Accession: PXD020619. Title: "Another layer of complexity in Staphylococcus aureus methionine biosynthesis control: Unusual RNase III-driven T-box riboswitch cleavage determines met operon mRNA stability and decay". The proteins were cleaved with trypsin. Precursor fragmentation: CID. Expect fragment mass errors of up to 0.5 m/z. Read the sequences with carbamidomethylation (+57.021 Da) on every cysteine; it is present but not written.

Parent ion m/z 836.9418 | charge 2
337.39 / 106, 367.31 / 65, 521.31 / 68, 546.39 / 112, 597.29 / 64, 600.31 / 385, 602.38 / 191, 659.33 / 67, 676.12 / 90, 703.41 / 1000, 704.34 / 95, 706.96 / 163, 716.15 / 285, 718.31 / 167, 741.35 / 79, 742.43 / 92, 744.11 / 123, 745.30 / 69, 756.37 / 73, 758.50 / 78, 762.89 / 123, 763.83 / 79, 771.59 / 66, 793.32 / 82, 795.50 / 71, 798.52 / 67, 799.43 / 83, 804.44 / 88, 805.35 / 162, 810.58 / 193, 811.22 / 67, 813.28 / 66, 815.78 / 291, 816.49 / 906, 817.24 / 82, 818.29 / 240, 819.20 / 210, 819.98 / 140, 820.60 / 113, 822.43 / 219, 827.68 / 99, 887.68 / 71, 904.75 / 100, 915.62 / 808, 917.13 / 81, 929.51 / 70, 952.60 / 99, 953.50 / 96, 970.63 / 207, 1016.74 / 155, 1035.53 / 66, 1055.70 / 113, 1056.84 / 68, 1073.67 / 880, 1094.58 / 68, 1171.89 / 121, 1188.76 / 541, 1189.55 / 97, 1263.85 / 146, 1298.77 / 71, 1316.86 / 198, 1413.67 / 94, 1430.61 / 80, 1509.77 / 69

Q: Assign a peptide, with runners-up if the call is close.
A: LENQDGTVITNDILK - 0.99

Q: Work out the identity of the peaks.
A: y5 = 602.38, y6 = 703.41, y7 = 816.49, y8 = 915.62, y9 = 1016.74, y10 = 1073.67, y11 = 1188.76, y12 = 1316.86, y13^2+ = 716.15, b5 = 600.31, b7 = 758.50, b9 = 970.63, b13 = 1413.67, y7-18 = 798.52, y7-17 = 799.43, y10-18 = 1055.70, y12-18 = 1298.77, y13-18^2+ = 706.96, y14-18^2+ = 771.59, b7-17 = 741.35, b9-18 = 952.60, b14-17 = 1509.77, y6 M+1 = 704.34, y10-18 M+1 = 1056.84